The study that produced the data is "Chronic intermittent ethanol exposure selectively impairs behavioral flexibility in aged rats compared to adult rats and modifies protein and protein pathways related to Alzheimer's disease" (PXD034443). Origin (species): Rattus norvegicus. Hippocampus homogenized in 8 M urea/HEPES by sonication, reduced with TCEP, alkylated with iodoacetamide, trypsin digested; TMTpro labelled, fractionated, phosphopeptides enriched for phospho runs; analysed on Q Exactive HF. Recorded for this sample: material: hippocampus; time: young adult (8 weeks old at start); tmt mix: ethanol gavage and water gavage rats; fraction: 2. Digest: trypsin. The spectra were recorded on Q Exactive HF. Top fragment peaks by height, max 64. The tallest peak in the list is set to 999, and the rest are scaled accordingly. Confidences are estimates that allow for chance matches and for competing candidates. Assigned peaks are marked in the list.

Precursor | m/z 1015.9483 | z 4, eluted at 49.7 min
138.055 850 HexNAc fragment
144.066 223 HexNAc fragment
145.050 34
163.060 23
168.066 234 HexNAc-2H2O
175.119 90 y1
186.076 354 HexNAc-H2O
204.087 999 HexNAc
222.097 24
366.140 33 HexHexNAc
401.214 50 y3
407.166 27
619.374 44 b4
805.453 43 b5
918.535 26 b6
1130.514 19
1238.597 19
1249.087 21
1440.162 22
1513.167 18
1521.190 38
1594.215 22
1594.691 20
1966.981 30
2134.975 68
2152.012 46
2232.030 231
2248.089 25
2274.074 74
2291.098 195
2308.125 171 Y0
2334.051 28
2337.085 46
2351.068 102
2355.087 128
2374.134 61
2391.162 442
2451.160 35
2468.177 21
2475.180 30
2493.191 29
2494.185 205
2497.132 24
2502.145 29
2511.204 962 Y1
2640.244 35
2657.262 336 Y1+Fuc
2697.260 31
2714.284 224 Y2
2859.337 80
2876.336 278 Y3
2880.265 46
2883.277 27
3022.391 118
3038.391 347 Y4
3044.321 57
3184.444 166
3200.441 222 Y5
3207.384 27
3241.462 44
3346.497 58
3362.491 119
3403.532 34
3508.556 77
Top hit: [+304.2071]-GGSLWLNC[+57.0215]STNC[+57.0215]PRPER plus an N-glycan near 1753 Da; its composition is open - very likely, 90%
Precursor neutral mass: 4059.764 Da